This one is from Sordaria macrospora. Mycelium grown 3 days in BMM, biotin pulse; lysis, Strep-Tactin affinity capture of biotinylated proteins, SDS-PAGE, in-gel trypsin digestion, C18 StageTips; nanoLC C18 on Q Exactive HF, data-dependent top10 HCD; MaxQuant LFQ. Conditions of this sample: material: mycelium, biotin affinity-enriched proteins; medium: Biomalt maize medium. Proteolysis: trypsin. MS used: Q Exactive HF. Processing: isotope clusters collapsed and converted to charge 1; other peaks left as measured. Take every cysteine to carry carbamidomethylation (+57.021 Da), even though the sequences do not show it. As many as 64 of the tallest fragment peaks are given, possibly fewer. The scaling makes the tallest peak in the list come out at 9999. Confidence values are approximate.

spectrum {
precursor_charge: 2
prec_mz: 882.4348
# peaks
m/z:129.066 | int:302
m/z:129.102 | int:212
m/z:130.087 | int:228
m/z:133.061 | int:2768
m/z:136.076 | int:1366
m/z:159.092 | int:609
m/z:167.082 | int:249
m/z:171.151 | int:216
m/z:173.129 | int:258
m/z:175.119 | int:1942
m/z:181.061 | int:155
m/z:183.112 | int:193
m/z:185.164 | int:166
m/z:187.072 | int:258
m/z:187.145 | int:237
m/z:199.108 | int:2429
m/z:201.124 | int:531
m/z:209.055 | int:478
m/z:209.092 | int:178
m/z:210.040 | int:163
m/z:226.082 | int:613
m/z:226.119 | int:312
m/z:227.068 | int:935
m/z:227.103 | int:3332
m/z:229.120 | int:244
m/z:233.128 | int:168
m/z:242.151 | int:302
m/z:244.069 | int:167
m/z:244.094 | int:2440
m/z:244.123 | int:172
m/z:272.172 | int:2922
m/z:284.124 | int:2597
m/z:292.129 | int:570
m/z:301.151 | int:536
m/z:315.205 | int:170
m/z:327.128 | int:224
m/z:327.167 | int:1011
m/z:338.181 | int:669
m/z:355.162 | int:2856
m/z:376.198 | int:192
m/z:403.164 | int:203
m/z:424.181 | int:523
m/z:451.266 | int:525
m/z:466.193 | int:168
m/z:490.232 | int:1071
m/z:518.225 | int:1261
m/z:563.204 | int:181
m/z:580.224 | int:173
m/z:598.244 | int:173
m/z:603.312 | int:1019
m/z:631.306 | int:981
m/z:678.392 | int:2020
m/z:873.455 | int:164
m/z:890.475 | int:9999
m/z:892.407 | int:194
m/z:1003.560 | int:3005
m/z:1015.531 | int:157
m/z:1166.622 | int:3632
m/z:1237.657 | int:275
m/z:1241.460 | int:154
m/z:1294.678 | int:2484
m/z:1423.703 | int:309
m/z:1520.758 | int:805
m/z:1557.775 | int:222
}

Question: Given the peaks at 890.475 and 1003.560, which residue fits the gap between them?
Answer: The residue mass of leucine or isoleucine (L/I) is 113.084, which matches the gap of 113.085.

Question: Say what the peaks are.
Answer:
y1+ +R	175.12
y2+ +Y	338.18
y3+ +L	451.27
y5+ +NI	678.39
y7+ +PD	890.48
y8+ +L	1003.56
y9+ +Y	1166.62
y10+ +A	1237.66
y11+ +G	1294.68
y12+ +E	1423.70
y13+ +P	1520.76
b2+ +DQ	244.09
b6+	598.24
y7-NH3+	873.46
b2-H2O+	226.08
b2-NH3+	227.07
int(GA)	129.07
int(EG)	187.07
int(PE-CO)	199.11
int(PE-H2O)	209.09
int(QP)	226.12
int(PE)	227.10
int(PEG)	284.12
int(GAY)	292.13
int(PDN)	327.13
int(QPE)	355.16
int(PEGAY)	518.23
int(PEGAYL)	631.31
immonium Y	136.08

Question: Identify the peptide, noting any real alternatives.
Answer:
1. DQPEGAYLPDNILYR (confidence 0.99)

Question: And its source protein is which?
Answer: asparagine synthase (glutamine-hydrolyzing) (SMACR_05583, A0A8S8ZE15), residues 471 to 485.

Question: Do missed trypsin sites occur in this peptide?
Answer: None.